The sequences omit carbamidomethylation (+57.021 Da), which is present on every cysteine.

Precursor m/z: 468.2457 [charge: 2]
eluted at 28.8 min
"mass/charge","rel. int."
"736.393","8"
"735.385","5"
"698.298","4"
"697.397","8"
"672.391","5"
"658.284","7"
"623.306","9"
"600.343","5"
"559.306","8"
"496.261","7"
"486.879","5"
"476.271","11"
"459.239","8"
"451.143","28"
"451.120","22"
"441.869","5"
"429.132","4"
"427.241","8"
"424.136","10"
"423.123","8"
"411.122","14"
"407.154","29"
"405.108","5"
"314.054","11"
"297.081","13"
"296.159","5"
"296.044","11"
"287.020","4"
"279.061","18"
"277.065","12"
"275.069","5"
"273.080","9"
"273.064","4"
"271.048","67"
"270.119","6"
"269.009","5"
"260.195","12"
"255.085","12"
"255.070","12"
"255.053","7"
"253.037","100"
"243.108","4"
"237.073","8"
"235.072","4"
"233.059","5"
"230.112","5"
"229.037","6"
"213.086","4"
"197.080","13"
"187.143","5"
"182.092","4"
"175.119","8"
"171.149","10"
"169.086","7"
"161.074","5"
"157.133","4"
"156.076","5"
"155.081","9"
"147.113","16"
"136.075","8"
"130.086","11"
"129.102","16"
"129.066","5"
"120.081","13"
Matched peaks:
| m/z | ion |
|---|---|
| 147.113 | y(1) +K |
| 260.195 | y(2) +L |
| 476.271 | y(4) +SE |
| 623.306 | y(5) +M(ox) |
| 736.393 | y(6) +L |
| 129.102 | y(1)-18 |
| 130.086 | y(1)-17 |
| 559.306 | y(5)-64 |
| 672.391 | y(6)-64 |
| 182.092 | b(2)-18 |
| 296.159 | b(3)-17 |
| 658.284 | b(6)-18 |
| 459.239 | p-18^2 |
Peptide matches:
1) QALM(ox)SELK [0.90]
Modified residues: oxidation on M4; Formula: C39H70N10O14S; Mass error: -2.7 ppm; Share of listed intensity explained: 17%; Bond coverage: 5 of 7

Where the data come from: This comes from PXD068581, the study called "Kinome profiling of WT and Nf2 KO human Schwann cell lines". In terms of species, the sample is from Homo sapiens. Sample conditions: strain: hTERT ipn02.3 2lambda Schwann cell line; material: cultured Schwann cells; genotype: NF2 knockout; clone: NF2 knockout clone 3; medium: DMEM with 10% fetal bovine serum; extract: multiplexed kinase inhibitor bead (MIB) enrichment. Protein cleavage by trypsin. Tandem mass spectra were obtained on Q Exactive HF by means of HCD fragmentation.